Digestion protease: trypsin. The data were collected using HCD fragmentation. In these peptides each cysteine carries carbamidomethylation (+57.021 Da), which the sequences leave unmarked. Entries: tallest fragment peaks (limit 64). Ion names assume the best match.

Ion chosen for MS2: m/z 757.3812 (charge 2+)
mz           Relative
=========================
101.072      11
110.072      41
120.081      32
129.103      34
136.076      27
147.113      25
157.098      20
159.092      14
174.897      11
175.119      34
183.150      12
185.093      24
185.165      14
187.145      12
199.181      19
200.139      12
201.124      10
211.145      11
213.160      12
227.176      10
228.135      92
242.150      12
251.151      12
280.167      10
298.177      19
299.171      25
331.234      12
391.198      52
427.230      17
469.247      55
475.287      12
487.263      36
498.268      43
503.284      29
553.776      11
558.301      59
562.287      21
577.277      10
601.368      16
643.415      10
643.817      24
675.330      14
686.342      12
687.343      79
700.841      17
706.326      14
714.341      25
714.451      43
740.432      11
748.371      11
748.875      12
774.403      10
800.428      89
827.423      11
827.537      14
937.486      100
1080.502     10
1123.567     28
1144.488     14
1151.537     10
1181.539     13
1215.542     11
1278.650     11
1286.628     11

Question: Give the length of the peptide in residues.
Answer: 12 residues in total.

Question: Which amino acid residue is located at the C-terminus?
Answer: That is arginine (R).

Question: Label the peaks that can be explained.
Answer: [(175.119, "y1"), (487.263, "y4"), (558.301, "y5"), (687.343, "y6"), (800.428, "y7"), (937.486, "y8"), (469.247, "y8 2+"), (1123.567, "y9"), (562.287, "y9 2+"), (1286.628, "y10"), (643.817, "y10 2+"), (700.841, "y11 2+"), (228.135, "b2"), (391.198, "b3"), (577.277, "b4"), (714.341, "b5"), (827.423, "b6"), (553.776, "b9-H2O 2+"), (200.139, "a2"), (686.342, "a5"), (748.371, "prec-H2O 2+"), (748.875, "prec-NH3 2+"), (157.098, "PS-CO internal"), (185.093, "PS internal"), (251.151, "HL internal"), (101.072, "imm. Q"), (110.072, "imm. H"), (136.076, "imm. Y"), (159.092, "imm. W")]

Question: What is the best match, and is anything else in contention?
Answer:
#1 INYWHLEAPSQR: almost certain

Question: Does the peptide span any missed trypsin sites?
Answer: Zero.

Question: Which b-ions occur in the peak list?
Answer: b2, b3, b4, b5 and b6.

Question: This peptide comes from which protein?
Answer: Histone acetyltransferase KAT2B (KAT2B, Q92831), residues 255 to 266.